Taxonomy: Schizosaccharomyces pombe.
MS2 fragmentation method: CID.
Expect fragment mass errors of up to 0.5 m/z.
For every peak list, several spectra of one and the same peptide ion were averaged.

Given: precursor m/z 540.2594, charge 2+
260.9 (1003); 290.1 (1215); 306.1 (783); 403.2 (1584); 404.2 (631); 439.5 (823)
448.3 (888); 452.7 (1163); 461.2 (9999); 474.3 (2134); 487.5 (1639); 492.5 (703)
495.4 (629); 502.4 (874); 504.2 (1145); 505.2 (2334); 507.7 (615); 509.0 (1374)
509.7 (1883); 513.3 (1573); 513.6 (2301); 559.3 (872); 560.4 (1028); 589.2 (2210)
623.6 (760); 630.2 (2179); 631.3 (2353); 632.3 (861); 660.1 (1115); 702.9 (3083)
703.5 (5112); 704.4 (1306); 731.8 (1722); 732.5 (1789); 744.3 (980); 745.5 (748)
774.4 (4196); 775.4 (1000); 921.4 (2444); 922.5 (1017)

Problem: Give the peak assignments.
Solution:
y2 290.1
y3 403.2
y4 474.3
y6 703.5
y7 774.4
y8 921.4
y8++ 461.2
b3 306.1
y5 or b6-NH3 589.2
y6 M+1 704.4
y7 M+1 775.4
y8 M+1 922.5

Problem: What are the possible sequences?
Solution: SAFANDALDR (0.99)